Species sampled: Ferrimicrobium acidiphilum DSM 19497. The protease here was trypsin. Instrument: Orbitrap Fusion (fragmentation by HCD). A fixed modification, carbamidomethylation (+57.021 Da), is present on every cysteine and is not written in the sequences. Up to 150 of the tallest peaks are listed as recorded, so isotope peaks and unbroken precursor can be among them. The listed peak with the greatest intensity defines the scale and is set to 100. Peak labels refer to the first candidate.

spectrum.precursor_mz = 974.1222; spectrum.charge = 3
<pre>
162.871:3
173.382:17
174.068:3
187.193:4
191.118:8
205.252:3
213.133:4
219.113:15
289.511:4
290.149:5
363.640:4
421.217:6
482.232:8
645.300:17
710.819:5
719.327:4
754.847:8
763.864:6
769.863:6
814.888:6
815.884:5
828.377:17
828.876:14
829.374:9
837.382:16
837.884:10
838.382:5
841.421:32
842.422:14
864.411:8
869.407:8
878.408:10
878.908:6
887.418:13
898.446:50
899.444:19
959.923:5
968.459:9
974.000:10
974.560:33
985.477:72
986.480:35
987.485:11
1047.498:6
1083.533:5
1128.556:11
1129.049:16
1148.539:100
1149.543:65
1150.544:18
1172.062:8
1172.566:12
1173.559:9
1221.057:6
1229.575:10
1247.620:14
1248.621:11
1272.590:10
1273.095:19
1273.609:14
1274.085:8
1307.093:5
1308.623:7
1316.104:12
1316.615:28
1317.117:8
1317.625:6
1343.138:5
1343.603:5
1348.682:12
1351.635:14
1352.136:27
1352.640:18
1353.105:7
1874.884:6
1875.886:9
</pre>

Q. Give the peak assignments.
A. 482.232 y4; 645.300 y5; 841.421 y7; 421.217 y7^2; 898.446 y8; 985.477 y9; 1148.539 y10; 1247.620 y11; 1348.682 y12; 1874.884 y17; 1128.556 y20^2; 1172.062 y21^2; 1272.590 y23^2; 1316.104 y24^2; 1351.635 y25^2; 219.113 b2; 290.149 b3; 837.382 b16^2; 968.459 b18^2; 1229.575 y11-18; 1307.093 y24-18^2; 1343.138 y25-17^2; 828.377 b16-18^2; 878.408 b17-17^2; 959.923 b18-17^2; 191.118 a2; 828.876 b16-18^2+i; 829.374 b16-18^2+2i; 837.884 b16^2+i; 838.382 b16^2+2i; 842.422 y7+i; 878.908 b17-17^2+i; 899.444 y8+i; 986.480 y9+i; 987.485 y9+2i; 1129.049 y20^2+i; 1149.543 y10+i; 1150.544 y10+2i; 1172.566 y21^2+i; 1248.621 y11+i; 1273.095 y23^2+i; 1316.615 y24^2+i; 1317.117 y24^2+2i; 1317.625 y24^2+3i; 1352.136 y25^2+i; 1352.640 y25^2+2i; 1875.886 y17+i

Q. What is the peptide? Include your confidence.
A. FAASSNSPFHPLDSNTVYSGPVYYSGR (confident, 99%)

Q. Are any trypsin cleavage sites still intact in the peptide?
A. No missed cleavages.

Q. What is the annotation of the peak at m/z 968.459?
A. The annotation at m/z 968.459 is b18^2, which stands for the first 18 residues (FAASSNSPFHPLDSNTVY), charge 2+.

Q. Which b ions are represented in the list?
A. b2, b3, b16 and b18.